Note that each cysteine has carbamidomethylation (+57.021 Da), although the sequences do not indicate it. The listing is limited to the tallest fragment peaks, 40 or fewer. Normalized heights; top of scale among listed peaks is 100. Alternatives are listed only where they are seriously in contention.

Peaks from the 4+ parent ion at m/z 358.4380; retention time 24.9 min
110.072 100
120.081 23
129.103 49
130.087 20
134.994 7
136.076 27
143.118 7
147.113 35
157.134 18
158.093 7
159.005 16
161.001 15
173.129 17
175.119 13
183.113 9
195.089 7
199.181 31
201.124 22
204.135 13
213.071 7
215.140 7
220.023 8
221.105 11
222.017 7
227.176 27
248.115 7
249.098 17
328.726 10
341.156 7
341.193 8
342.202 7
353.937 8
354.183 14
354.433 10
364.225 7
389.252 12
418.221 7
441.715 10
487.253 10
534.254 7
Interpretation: QHVALHQEFHGK
Conf.: strong
Molecular formula: C64H95N21O17
Mass error: +1.0 ppm
Matched intensity: 51%
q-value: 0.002
Protein's organism: Mus musculus
Measured neutral mass: 1429.723 Da
Annotation: imm H 110.072; y1-H2O 129.103; y1 147.113; imm F 120.081; y1-NH3 130.087; b2-NH3 249.098; precursor-NH3^4+ 354.183; y2 204.135; precursor-NH3^4+ isotope 354.433; y7^2+ 441.715; precursor-H2O^4+ 353.937; y3 341.193; b2-H2O 248.115; b4-H2O 418.221; int. HG 195.089

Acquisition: The sample was prepared from Mus musculus. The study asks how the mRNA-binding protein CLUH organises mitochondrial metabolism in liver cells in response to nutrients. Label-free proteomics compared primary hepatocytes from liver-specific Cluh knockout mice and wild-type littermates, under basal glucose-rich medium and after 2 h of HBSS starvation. Experimental condition: material: primary hepatocytes; genotype: liver-specific Cluh knockout. The digest was prepared with trypsin. Spectra were acquired by HCD fragmentation; the instrument was Q Exactive.